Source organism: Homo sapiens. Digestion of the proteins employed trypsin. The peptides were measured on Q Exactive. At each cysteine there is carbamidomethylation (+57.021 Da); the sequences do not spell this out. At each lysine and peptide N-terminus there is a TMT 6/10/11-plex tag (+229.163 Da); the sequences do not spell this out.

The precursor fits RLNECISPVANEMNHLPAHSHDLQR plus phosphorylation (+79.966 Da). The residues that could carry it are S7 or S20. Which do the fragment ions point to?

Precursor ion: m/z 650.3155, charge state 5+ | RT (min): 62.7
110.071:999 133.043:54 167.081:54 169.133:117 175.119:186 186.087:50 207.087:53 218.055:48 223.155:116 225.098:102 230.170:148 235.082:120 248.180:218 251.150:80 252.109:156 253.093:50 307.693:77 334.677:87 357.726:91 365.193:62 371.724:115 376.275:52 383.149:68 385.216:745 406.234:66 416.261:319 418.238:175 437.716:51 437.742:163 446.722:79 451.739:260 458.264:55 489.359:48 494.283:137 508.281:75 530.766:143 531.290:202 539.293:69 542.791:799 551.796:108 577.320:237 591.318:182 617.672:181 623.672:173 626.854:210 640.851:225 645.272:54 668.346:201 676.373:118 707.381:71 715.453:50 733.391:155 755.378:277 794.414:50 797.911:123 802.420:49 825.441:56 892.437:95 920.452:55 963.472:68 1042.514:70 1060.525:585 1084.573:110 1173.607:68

Site assignment: S7 (RLNECIS[Phospho]PVANEMNHLPAHSHDLQR). On the basis of y9++ at 530.766, y6 at 755.378 and y9 at 1060.525, the site that fits is S7, not S20.

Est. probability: 0.99
Identified fragments:
ion	m/z
y1	175.119
y3	416.261
y4	531.290
y5	668.346
y5++	334.677
y6	755.378
y7	892.437
y7++	446.722
y8	963.472
y9	1060.525
y9++	530.766
y10	1173.607
b4++	371.724
b5++	451.739
b6++	508.281
y7-H2O++	437.716
y9-H2O	1042.514
b7-H3PO4	1084.573
b7-H3PO4++	542.791
b8-H3PO4++	591.318
b9-H3PO4++	640.851
b10-H3PO4++	676.373
b11-H3PO4++	733.391
b12-H3PO4++	797.911
b14-H3PO4++	920.452
int(AN)	186.087
int(HS-H2O)	207.087
int(HL-CO)	223.155
int(HS)	225.098
int(HL)	251.150
int(NH)	252.109
int(HD)	253.093
int(NHL)	365.193
int(MNH)	383.149
int(PAHSHD)	645.272
imm(H)	110.071
imm(C(cam))	133.043
tag ion	230.170